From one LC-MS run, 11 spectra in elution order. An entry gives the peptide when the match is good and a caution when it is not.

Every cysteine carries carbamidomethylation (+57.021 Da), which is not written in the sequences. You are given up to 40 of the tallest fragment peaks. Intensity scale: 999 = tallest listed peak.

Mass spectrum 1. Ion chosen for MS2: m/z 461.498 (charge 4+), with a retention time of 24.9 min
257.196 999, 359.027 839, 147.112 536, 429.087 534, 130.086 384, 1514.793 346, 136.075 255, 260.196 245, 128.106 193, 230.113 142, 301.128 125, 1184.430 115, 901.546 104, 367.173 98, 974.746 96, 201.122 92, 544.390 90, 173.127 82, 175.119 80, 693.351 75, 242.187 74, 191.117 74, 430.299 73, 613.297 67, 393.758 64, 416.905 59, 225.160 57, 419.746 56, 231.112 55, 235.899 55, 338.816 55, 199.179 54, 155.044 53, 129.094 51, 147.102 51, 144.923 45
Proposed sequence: VTQHYANQDDKLAVIK 0.90
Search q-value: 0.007
Protein: Chromo domain-containing protein (GSPATT00005241001, A0BPM5)
Fragment matches: 147.11 y1+; 260.20 y2+; 430.30 y4+; 393.76 y7++; 1514.79 y13+; 201.12 b2+; 130.09 y1-NH3+; 242.19 y2-H2O+; 173.13 a2+; 367.17 int. TQH; 136.08 Y immonium

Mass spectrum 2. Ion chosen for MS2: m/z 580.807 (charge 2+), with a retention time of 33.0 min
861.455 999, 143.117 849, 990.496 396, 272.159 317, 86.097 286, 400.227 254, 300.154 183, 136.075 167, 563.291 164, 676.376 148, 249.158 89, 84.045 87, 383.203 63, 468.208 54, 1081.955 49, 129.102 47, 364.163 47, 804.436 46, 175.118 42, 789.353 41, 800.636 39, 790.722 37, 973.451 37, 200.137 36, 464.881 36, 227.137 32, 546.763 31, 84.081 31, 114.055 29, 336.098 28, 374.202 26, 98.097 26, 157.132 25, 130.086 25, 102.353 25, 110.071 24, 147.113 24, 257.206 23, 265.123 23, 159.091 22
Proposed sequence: unknown

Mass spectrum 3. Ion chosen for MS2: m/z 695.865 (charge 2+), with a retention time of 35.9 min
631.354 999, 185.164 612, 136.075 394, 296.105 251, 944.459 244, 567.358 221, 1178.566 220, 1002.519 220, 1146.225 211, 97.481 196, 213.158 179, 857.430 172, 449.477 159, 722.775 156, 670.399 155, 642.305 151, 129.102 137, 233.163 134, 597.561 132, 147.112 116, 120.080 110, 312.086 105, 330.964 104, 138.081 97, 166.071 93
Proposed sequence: IVYASPEENQLK 0.85
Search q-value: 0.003
Protein: PH domain-containing protein (GSPATT00019494001, A0DRX3)
Fragment matches: 147.11 y1+; 857.43 y7+; 944.46 y8+; 1178.57 y10+; 213.16 b2+; 631.35 b6+; 129.10 y1-H2O+; 185.16 a2+; 136.08 Y immonium

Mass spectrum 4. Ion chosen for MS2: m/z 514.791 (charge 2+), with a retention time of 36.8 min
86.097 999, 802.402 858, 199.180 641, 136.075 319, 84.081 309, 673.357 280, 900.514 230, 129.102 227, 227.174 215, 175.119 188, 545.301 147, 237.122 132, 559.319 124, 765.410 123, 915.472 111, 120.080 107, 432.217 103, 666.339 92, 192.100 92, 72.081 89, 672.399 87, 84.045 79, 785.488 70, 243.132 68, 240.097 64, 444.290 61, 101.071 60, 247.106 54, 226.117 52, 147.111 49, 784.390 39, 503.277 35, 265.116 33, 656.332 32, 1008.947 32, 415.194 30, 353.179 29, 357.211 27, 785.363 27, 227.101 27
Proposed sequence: LLEQLQER 0.98
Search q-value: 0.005
Fragment matches: 175.12 y1+; 432.22 y3+; 545.30 y4+; 673.36 y5+; 802.40 y6+; 915.47 y7+; 227.17 b2+; 415.19 y3-NH3+; 656.33 y5-NH3+; 784.39 y6-H2O+; 785.36 y6-NH3+; 199.18 a2+; 243.13 int. LE; 84.05 E-H2O immonium; 86.10 L/I immonium; 101.07 Q immonium
Probably co-isolated: KDLIDVAVR, 2+, precursor 514.81. Ions: 357.21 b3+; 444.29 y4+; 559.32 y5+; 672.40 y6+; 785.49 y7+; 900.51 y8+

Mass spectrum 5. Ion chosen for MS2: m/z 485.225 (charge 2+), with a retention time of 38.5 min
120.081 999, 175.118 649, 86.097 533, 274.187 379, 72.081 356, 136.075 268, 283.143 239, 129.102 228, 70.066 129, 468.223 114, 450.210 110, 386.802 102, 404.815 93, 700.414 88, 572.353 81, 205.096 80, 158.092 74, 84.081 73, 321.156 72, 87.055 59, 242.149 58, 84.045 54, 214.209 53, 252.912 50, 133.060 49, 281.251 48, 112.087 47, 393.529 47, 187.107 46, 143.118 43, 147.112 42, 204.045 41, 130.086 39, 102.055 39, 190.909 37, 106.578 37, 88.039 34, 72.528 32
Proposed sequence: no peptide assigned

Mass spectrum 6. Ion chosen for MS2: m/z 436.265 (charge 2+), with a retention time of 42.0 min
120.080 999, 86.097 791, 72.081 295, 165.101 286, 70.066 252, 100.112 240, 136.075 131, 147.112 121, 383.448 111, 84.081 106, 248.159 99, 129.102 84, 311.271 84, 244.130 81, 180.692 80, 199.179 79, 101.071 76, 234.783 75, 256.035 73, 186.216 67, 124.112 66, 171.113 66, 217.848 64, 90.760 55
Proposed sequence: not identified

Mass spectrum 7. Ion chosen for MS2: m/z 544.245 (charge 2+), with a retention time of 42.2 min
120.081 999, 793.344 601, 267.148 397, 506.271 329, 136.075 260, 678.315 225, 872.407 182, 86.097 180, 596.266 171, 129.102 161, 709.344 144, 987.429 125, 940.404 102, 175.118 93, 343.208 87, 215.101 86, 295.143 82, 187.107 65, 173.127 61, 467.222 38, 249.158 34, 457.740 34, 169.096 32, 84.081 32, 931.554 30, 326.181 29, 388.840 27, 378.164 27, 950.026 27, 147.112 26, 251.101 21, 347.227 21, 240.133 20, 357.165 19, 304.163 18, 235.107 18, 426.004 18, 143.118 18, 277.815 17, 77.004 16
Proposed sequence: FFDGDYPAR 0.90
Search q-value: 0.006
Fragment matches: 175.12 y1+; 343.21 y3+; 506.27 y4+; 678.32 y6+; 793.34 y7+; 940.40 y8+; 295.14 b2+; 326.18 y3-NH3+; 267.15 a2+; 169.10 int. PA; 120.08 F immonium; 136.08 Y immonium
Probably co-isolated: VDYLEYER, 2+, precursor 543.76. Ions: 215.10 b2+; 378.16 b3+; 467.22 y3+; 596.27 y4+; 709.34 y5+; 872.41 y6+

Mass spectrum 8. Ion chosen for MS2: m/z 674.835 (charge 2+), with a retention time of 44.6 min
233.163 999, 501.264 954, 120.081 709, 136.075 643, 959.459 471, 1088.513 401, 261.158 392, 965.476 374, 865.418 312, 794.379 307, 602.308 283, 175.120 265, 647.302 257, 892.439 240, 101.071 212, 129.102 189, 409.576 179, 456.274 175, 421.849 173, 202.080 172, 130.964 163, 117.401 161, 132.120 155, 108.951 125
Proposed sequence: IFEEDLTPEQK 0.90
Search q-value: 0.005
Protein: Ubiquitin carboxyl-terminal hydrolase (GSPATT00025685001, A0ECD1)
Fragment matches: 501.26 y4+; 602.31 y5+; 959.46 y8+; 1088.51 y9+; 261.16 b2+; 129.10 y1-H2O+; 233.16 a2+; 101.07 Q immonium; 120.08 F immonium

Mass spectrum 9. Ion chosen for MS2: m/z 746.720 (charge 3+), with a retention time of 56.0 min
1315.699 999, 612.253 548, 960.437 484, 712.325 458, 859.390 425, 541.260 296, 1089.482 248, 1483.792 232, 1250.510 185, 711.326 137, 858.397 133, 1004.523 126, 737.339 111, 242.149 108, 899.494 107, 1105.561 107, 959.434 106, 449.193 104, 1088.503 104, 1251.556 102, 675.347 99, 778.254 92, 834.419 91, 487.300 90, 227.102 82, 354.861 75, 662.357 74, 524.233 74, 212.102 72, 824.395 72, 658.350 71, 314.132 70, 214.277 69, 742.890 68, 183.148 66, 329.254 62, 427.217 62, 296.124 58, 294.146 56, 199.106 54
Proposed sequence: (ac)-ATPESLNPAPLTGLGDHSYKK 0.90
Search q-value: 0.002
Protein: Uncharacterized protein (GSPATT00011715001, A0CZC5)
Fragment matches: 662.36 y5+; 834.42 y7+; 1004.52 y9+; 1105.56 y10+; 1315.70 y12+; 658.35 y12++; 1483.79 y14+; 899.49 y17++; 294.15 b3-H2O+; 737.34 b7-H2O+; 296.12 int. PES-H2O; 314.13 int. PES; 427.22 int. PESL; 541.26 int. PESLN

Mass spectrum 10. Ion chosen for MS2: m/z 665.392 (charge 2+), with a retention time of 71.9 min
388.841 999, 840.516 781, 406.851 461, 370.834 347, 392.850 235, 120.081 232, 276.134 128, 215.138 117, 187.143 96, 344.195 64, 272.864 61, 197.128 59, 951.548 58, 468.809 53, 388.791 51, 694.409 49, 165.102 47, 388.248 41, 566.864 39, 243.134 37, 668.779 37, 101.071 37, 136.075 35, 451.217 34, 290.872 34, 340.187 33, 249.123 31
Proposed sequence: LTFQPELIQLK 0.70
Fragment matches: 388.25 y3+; 840.52 y7+; 215.14 b2+; 951.55 y8-NH3+; 197.13 b2-H2O+; 344.20 b3-H2O+; 187.14 a2+; 340.19 int. PEL; 694.41 int. PELIQL; 101.07 Q immonium; 120.08 F immonium

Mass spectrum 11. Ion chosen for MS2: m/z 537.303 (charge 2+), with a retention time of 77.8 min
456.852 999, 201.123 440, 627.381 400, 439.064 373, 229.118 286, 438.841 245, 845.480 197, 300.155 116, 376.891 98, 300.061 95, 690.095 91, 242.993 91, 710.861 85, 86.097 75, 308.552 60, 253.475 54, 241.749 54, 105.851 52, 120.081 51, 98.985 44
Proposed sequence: DIAFPEILR 0.60
Fragment matches: 627.38 y5+; 845.48 y7+; 229.12 b2+; 300.16 b3+; 201.12 a2+; 86.10 L/I immonium; 120.08 F immonium

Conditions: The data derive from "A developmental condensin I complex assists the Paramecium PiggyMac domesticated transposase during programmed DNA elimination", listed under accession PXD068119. Sample from Paramecium tetraurelia. The digest was prepared with trypsin. Source instrument: timsTOF Pro 2.